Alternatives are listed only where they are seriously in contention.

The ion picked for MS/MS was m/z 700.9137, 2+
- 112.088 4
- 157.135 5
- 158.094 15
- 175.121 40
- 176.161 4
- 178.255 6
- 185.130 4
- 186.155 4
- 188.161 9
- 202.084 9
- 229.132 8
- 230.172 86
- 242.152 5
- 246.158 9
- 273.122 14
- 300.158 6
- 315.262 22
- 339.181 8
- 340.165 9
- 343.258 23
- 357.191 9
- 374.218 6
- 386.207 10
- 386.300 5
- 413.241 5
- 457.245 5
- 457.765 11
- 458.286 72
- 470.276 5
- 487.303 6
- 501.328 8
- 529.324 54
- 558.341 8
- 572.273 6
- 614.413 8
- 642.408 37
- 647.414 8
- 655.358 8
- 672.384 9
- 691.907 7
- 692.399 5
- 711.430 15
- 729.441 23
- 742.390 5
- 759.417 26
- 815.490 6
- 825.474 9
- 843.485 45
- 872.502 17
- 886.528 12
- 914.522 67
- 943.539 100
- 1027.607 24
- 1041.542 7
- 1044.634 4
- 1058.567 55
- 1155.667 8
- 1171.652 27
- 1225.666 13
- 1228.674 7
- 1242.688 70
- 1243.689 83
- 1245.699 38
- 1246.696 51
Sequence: [TMT6plex]-LDAISNALQAR
Probability: 0.99
Modified residues: a TMT 6/10/11-plex tag on the N-terminus
Formula: C57[13C]4H106N17[15N]O19
Monoisotopic mass: 1399.7986 Da
Intensity explained: 71%
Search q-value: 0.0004
Source protein: 2-isopropylmalate synthase (leuA, Q24PE3)
Species: Desulfitobacterium hafniense
Identified fragments:
- y1, 175.121
- y2, 246.158
- y3, 374.218
- y4, 487.303
- y5, 558.341
- y6, 672.384
- y7, 759.417
- y8, 872.502
- y9, 943.539
- y10, 1058.567
- b1, 343.258
- b2, 458.286
- b3, 529.324
- b4, 642.408
- b5, 729.441
- b6, 843.485
- b7, 914.522
- b8, 1027.607
- b9, 1155.667
- y1-NH3, 158.094
- y2-NH3, 229.132
- y3-NH3, 357.191
- y4-NH3, 470.276
- y6-NH3, 655.358
- y7-NH3, 742.390
- y10-NH3, 1041.542
- b5-H2O, 711.430
- b6-H2O, 825.474
- a1, 315.262
- a3, 501.328
- a4, 614.413
- a6, 815.490
- a7, 886.528
- parent-H2O 2+, 691.907
- parent-NH3 2+, 692.399
- internal AI-CO, 157.135
- internal AI, 185.130
- internal SN, 202.084
- internal LQ, 242.152
- internal SNA, 273.122
- internal DAI, 300.158
- internal AISN, 386.207
- immonium R-NH3, 112.088
- tag ion, 230.172

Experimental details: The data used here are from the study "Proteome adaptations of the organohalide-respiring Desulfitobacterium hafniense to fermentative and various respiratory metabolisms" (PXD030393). Origin (species): Desulfitobacterium hafniense DCB-2. Experimental condition: strain: DCB-2; material: cells; extract: OFF-Gel peptide fraction; fraction: 06. Protease used: trypsin. MS instrument: Orbitrap Fusion Lumos | fragmentation: HCD.